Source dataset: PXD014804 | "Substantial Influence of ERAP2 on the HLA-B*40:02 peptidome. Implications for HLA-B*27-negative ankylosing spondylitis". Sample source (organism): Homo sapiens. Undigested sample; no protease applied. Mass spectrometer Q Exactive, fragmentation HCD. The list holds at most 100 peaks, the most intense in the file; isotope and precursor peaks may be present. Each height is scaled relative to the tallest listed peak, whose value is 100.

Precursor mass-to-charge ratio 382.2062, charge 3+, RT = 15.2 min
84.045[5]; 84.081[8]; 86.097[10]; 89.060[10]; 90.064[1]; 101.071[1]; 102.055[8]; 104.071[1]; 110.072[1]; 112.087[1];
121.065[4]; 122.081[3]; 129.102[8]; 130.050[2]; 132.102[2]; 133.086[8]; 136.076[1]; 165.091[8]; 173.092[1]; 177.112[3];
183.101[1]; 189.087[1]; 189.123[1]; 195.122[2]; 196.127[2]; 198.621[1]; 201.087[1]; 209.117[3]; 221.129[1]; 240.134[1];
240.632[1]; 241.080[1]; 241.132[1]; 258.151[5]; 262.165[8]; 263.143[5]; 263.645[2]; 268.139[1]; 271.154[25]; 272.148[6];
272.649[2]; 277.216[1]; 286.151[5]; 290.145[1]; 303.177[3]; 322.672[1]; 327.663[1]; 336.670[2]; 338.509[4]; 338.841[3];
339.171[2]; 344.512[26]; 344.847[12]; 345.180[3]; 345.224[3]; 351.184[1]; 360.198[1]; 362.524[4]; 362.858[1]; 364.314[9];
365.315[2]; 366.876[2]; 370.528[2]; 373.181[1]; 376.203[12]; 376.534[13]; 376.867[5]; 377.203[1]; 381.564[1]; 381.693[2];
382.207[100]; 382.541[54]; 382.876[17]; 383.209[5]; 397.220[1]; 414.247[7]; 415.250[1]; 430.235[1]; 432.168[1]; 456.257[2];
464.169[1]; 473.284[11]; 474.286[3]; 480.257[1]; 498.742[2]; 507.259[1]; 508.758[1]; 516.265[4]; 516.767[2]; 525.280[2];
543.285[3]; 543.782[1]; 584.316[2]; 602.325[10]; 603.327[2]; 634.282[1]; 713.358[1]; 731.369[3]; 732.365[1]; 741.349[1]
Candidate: REKEEQRGL
Est. probability: 99%
Formula: C46H81N17O17; Theoretical neutral mass: 1143.5996 Da; Error: -2.5 ppm; Cleavages seen: 7 of 8; From protein: UBX domain-containing protein 6 (UBXN6, Q9BZV1); Location: 323-331; Order not shown by the fragments: R1-E2
Fragment annotation:
ion	m/z
imm(E-H2O)	84.045
imm(K-NH3)	84.081
imm(L/I)	86.097
imm(Q)	101.071
imm(E)	102.055
imm(R-NH3)	112.087
y1+	132.102
y2+	189.123
b3-H2O++	198.621
b4-H2O++	263.143
b4-H2O++ iso1	263.645
b2-H2O+	268.139
b4++	272.148
b4++ iso1	272.649
b2+	286.151
b5-H2O++	327.663
b5++	336.670
y3+	345.224
precursor-H2O+++	376.203
precursor-NH3+++	376.534
precursor-NH3+++ iso1	376.867
precursor-NH3+++ iso2	377.203
precursor+++	382.207
precursor+++ iso1	382.541
precursor+++ iso2	382.876
precursor+++ iso3	383.209
b3-NH3+	397.220
b3+	414.247
b3+ iso1	415.250
y7++	430.235
y4-NH3+	456.257
y4+	473.284
y4+ iso1	474.286
b8-NH3++	498.742
b8++	507.259
b4-H2O+	525.280
b4+	543.285
y5-H2O+	584.316
y5+	602.325
y5+ iso1	603.327
y6-H2O+	713.358
y6+	731.369